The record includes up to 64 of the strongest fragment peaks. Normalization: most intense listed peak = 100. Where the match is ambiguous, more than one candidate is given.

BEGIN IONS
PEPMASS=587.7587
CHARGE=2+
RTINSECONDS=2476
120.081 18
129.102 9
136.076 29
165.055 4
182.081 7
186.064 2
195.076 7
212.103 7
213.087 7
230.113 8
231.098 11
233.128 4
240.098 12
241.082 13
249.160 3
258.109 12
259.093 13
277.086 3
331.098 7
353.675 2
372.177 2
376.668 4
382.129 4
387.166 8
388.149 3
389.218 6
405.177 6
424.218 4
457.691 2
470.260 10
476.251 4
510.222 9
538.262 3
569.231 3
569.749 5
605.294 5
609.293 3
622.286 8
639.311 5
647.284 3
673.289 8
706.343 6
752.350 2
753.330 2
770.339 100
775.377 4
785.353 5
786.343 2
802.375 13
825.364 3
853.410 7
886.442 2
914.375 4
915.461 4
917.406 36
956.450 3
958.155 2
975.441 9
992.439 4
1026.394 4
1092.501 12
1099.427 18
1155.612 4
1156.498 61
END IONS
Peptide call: QEFPYKSEM(ox)
Est. probability: 99%
Mods: oxidation on M9
Formula: C52H75N11O18S
Mass error: +1.4 ppm
Taxon: Homo sapiens
Measured neutral mass: 1173.503 Da
Residues whose order the peaks leave open: Q1-E2, S7-M9
Assigned peaks:
382.129: y3
510.222: y4
673.289: y5
770.339: y6
917.406: y7
258.109: b2
405.177: b3
231.098: y2-CH4SO
277.086: y2-H2O
706.343: y6-CH4SO
376.668: y6-H2O^2
853.410: y7-CH4SO
240.098: b2-H2O
241.082: b2-NH3
387.166: b3-H2O
388.149: b3-NH3
647.284: b5-H2O
775.377: b6-H2O
992.439: b8-NH3
230.113: a2
389.218: internal PYK
476.251: internal PYKS
605.294: internal PYKSE
120.081: imm F
136.076: imm Y
Apparently also in the isolation window: EEIYTNKNY (2+), giving y1 182.081, b2 259.093, b3 372.177, y3 424.218, y4 538.262, y5 639.311, y6 802.375, y7 915.461

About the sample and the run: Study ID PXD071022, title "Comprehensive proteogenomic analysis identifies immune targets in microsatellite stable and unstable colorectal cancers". Taxonomy: Homo sapiens. Sample conditions: material: primary tumor tissue (sigmoid colon); clinical group: colon adenocarcinoma; extract: HLA class I peptides (W6/32 immunoprecipitation). Keep in mind that nobody digested this sample with a protease before measuring it. MS/MS acquired on Orbitrap Ascend.